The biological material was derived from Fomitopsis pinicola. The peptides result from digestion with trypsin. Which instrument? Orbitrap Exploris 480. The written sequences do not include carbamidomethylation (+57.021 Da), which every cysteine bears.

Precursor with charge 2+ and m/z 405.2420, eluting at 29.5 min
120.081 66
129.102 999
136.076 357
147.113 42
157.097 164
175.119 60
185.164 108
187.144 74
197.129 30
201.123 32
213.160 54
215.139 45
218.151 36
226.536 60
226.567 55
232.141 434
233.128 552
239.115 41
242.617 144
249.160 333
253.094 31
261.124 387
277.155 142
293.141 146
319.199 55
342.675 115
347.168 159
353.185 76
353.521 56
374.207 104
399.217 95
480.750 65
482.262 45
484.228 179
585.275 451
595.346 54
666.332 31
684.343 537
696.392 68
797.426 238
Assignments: 129.102: y1-H2O+; 136.076: imm Y; 147.113: y1+; 187.144: a2+; 197.129: b2-H2O+; 201.123: y2-NH3+; 215.139: b2+; 218.151: y2+; 319.199: y3+; 482.262: y4+; 595.346: y5+; 696.392: y6+
Suggested sequence: ITLYTAK
Conf.: 90%
Other contenders: none
Modifications: none; Molecular formula: C38H64N8O11; Error: -0.0 ppm; Matched intensity: 27%; Backbone bonds with an ion: 6 of 6; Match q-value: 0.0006; Measured neutral mass: 808.469 Da
Probable co-eluting peptide: GVPYIVTHDGR, charge 3, m/z 405.22; its peaks: 157.097: b2+; 175.119: y1+; 232.141: y2+; 347.168: y3+; 484.228: y4+; 585.275: y5+; 684.343: y6+; 797.426: y7+